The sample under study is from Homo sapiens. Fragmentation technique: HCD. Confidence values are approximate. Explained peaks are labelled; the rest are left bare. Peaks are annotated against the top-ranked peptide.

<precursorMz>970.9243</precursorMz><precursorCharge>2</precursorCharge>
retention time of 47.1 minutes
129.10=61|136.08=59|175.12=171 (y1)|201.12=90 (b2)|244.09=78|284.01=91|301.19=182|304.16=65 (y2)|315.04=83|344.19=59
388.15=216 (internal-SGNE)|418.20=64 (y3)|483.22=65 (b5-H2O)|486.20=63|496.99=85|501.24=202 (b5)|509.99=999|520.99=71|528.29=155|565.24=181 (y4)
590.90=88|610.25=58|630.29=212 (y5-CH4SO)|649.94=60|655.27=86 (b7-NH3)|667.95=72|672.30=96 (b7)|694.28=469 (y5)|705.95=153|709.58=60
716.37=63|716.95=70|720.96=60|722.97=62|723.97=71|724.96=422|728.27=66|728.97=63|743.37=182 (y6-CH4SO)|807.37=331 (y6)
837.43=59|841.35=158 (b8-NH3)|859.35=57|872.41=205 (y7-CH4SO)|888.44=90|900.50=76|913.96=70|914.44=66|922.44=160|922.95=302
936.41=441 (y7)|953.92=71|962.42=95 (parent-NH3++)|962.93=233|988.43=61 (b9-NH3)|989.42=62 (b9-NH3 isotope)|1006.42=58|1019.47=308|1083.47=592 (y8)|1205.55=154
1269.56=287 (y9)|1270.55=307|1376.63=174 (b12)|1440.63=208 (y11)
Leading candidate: ISGNEGNWFEIEM(ox)NER, very high, 99%
Modified residues: oxidation on M13
Formula: C82H121N23O30S
Calculated monoisotopic mass: 1939.8370 Da
Precursor error: -1.5 ppm
Bond coverage: 11 of 15
Taxon: Homo sapiens
Neutral mass: 1939.834 Da
Order not fixed by the main ion series: I1-S2, G3-E5, G6-N7